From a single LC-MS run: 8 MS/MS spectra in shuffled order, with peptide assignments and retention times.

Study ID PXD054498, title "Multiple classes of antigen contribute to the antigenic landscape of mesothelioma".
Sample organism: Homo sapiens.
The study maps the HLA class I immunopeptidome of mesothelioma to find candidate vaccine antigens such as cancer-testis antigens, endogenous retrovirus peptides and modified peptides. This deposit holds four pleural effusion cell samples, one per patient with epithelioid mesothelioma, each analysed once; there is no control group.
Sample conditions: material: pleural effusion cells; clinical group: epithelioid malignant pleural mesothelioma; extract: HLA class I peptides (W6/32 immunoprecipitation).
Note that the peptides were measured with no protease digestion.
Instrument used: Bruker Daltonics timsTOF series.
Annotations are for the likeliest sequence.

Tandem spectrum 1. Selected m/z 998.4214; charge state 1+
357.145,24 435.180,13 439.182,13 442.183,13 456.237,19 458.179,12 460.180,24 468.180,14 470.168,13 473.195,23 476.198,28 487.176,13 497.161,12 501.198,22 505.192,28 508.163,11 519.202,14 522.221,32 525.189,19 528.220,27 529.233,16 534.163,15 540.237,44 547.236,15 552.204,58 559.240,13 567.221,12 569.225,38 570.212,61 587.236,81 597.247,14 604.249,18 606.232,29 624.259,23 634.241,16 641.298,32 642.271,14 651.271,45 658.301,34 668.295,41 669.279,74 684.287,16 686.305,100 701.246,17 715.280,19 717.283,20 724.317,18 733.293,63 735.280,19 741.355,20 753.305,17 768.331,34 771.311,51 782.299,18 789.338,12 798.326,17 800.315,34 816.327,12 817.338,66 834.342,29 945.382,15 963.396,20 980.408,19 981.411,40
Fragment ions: 686.305 b7, 587.236 b6, 669.279 b7-NH3, 817.338 b8, 570.212 b6-NH3, 540.237 y4, 668.295 b7-H2O, 981.411 p-NH3, 569.225 b6-H2O, 658.301 a7, 768.331 y7, 800.315 b8-NH3, 357.145 internal NGGQ, 980.408 p-H2O, 597.247 y5, 559.240 a6, 789.338 a8
Best match: TENGGQVMY
Probability correct: 99%
Another precursor seems to contribute: EVSSGSGETF (1+), giving 547.236 b6, 604.249 b7, 733.293 b8, 771.311 y8, 834.342 b9
Elution time: 15.2 minutes

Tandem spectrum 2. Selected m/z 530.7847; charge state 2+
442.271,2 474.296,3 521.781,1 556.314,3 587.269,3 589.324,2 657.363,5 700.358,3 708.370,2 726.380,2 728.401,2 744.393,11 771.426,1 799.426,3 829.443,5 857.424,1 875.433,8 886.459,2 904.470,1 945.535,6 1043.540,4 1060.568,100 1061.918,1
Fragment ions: 1060.568 p, 945.535 y8, 829.443 y7-NH3, 700.358 b6, 587.269 b5, 474.296 y4, 799.426 b7, 728.401 y6-NH3, 886.459 b8, 589.324 y5, 521.781 p-H2O^2, 771.426 a7
Best match: DVTRDIVSR
Probability correct: 99%
Elution time: 12.4 minutes

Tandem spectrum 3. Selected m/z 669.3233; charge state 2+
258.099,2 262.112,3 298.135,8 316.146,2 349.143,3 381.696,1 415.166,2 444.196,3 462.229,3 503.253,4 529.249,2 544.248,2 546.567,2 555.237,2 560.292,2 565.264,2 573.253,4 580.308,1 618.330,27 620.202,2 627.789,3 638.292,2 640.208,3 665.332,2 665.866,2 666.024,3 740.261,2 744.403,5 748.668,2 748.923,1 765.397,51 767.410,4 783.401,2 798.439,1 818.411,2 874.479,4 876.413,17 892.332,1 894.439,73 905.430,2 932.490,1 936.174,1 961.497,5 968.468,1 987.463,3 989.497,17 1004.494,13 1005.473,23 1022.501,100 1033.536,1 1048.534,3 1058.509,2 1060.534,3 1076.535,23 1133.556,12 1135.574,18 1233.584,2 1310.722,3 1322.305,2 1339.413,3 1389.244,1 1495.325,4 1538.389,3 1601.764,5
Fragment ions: 1022.501 y8, 894.439 y7, 765.397 y6, 618.330 y5, 1076.535 b9, 1005.473 y8-NH3, 1135.574 y9, 876.413 b7, 989.497 b8, 1004.494 y8-H2O, 1133.556 b10, 298.135 b3-H2O, 961.497 a8, 573.253 b5, 444.196 b4, 1048.534 a9, 262.112 y2, 462.229 y4, 349.143 y3, 1058.509 b9-H2O, 555.237 b5-H2O, 316.146 b3
Best match: DSIQEFRLSGW
Probability correct: 99%
Elution time: 46.4 minutes

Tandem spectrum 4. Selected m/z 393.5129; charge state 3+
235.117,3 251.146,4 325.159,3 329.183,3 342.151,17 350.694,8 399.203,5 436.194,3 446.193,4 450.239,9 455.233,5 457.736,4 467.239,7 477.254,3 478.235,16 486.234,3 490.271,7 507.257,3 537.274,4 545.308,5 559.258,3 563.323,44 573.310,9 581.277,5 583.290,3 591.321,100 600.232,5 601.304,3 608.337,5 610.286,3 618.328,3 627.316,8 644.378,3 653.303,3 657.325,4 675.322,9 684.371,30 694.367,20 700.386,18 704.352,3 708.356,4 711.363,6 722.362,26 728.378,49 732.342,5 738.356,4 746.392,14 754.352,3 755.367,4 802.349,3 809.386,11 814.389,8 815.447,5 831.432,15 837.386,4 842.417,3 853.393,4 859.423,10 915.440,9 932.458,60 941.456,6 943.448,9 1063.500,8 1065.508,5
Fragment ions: 932.458 y7, 342.151 y2, 478.235 internal TRGY, 831.432 y6, 809.386 a7, 915.440 y7-NH3, 675.322 y5, 814.389 y6-NH3, 1063.500 y8, 490.271 internal RGYL, 455.233 y3, 837.386 b7, 457.736 y7-H2O^2
Best match: DMTRGYLHW
Probability correct: 99%
Elution time: 31.7 minutes

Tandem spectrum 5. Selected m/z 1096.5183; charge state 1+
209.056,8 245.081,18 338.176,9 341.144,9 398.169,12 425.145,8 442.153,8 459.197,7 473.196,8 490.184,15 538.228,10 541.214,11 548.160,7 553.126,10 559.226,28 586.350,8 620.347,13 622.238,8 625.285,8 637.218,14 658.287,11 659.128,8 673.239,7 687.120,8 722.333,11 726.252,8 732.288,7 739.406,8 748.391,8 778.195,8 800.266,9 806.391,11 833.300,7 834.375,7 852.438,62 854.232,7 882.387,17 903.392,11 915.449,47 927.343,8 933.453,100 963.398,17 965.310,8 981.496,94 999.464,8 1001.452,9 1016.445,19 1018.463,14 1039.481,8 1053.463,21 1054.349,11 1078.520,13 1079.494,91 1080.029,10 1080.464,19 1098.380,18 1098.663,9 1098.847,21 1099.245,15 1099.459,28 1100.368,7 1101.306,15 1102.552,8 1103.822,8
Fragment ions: 981.496 y8, 1079.494 p-NH3, 852.438 y7, 915.449 b8, 559.226 b5, 245.081 b2, 1078.520 p-H2O, 620.347 y5-NH3, 541.214 b5-H2O, 658.287 b6, 338.176 y2, 442.153 b4-H2O, 748.391 y6-NH3
Best match: DESQVVTRY
Probability correct: 99%
Elution time: 13.8 minutes

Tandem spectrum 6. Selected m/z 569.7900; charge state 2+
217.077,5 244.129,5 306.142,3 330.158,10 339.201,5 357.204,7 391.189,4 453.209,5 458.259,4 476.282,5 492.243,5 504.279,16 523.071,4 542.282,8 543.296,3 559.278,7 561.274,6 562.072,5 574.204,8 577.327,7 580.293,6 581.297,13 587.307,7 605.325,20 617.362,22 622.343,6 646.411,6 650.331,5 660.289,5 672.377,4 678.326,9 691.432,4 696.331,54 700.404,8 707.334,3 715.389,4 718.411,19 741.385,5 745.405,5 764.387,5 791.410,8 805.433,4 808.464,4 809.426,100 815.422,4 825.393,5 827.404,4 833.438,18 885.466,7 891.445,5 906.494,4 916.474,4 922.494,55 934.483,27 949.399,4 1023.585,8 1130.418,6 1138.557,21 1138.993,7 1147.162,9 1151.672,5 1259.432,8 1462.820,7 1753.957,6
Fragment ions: 809.426 y6, 922.494 y7, 696.331 y5, 934.483 b8, 1138.557 p, 833.438 b7, 504.279 internal LDKF, 581.297 y4, 330.158 b3, 678.326 y5-H2O, 791.410 y6-H2O, 357.204 internal LDK, 561.274 p-NH3^2, 453.209 y3, 244.129 internal DK, 217.077 b2, 492.243 internal DKFT, 815.422 b7-H2O, 906.494 a8, 916.474 b8-H2O, 805.433 a7, 391.189 internal DKF, 306.142 y2
Best match: SELLDKFTW
Probability correct: 99%
Elution time: 46.9 minutes

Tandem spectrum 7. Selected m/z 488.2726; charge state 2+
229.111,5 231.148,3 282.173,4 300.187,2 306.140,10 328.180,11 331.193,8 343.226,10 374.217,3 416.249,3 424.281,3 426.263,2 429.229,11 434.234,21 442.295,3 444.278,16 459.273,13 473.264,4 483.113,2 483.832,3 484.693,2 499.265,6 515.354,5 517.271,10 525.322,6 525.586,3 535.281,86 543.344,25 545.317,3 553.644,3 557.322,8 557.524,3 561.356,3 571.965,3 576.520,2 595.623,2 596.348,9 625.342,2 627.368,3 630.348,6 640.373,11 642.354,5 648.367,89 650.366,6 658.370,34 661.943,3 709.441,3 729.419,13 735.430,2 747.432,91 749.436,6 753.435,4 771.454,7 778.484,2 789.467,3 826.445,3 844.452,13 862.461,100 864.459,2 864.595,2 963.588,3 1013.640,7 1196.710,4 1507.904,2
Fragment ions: 862.461 y7, 747.432 y6, 648.367 y5, 535.281 y4, 434.234 y3, 444.278 internal ITKT, 729.419 y6-H2O, 844.452 y7-H2O, 328.180 b3, 429.229 internal DVIT, 517.271 y4-H2O, 343.226 internal ITK, 306.140 y2, 331.193 internal TKT, 771.454 b7, 630.348 y5-H2O, 229.111 b2, 753.435 b7-H2O, 442.295 internal VITK, 374.217 y6^2, 300.187 a3
Best match: IDVITKTW
Probability correct: 99%
Elution time: 50.0 minutes

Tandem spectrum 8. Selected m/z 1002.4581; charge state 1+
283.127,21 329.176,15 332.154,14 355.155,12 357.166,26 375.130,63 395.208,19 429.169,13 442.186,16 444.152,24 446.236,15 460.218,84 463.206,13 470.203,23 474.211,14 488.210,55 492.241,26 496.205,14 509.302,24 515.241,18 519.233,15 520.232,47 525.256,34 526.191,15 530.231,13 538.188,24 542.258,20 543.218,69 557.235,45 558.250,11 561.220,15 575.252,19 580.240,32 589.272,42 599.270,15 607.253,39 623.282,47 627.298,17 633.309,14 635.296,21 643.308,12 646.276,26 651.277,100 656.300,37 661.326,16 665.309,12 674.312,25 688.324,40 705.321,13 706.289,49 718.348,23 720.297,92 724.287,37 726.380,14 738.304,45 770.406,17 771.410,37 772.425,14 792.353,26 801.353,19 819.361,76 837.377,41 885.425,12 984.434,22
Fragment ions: 651.277 b6, 720.297 b7-H2O, 460.218 a5, 819.361 b8-H2O, 375.130 b4, 488.210 b5, 623.282 a6, 738.304 b7, 837.377 b8, 470.203 b5-H2O, 984.434 p-H2O, 515.241 y4
Best match: MAGDIYSVF
Probability correct: 99%
Elution time: 48.3 minutes